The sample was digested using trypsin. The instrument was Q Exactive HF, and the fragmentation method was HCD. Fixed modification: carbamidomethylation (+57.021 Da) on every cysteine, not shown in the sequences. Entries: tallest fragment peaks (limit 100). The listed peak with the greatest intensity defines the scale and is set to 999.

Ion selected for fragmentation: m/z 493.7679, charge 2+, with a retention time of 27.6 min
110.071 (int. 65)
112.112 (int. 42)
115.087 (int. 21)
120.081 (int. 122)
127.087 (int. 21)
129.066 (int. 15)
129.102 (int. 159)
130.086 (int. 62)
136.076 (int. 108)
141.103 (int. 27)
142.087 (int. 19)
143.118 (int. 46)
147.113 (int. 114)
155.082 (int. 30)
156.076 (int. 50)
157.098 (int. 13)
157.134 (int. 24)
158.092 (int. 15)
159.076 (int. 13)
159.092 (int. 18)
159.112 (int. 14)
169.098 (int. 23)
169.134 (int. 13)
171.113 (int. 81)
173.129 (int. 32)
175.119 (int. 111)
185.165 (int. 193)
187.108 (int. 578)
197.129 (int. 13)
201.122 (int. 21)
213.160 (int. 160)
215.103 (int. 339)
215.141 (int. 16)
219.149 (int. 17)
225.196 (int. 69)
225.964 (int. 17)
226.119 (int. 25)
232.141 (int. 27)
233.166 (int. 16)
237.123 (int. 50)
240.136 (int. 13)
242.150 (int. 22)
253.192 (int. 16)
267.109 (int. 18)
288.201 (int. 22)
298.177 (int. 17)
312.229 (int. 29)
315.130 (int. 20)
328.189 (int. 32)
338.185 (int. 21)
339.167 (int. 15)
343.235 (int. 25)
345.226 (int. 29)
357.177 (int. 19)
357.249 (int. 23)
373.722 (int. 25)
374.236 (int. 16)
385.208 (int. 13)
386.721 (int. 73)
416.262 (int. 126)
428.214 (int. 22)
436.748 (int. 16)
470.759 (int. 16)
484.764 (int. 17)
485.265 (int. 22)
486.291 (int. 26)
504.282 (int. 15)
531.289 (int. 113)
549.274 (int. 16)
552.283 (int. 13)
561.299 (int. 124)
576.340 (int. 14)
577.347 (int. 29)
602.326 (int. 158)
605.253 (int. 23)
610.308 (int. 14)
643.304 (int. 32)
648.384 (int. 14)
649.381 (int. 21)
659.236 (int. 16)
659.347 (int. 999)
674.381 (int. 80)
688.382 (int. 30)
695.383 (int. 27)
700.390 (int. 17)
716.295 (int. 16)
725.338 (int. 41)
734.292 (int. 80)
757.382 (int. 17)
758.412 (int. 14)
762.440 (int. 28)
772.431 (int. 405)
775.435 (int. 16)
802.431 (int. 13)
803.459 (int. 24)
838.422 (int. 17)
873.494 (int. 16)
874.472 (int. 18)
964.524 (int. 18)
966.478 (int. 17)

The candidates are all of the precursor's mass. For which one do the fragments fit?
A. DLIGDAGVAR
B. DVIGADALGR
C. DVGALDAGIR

The peptide is DVIGADALGR (B). How many b and y ions match? 3 for A, 12 for B and 8 for C.

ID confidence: confident
Peak identities: y1 (175.119) | y2 (232.141) | y3 (345.226) | y4 (416.262) | y5 (531.289) | y6 (602.326) | y7 (659.347) | y8 (772.431) | y8^2 (386.721) | b2 (215.103) | b3 (328.189) | b4 (385.208) | y1-NH3 (158.092) | a2 (187.108) | parent-H2O^2 (484.764) | int(GA) (129.066) | int(IG-CO) (143.118) | int(IG) (171.113) | int(VI-CO) (185.165) | int(VI) (213.160) | int(IGA) (242.150) | int(GADA) (315.130) | int(IGAD) (357.177)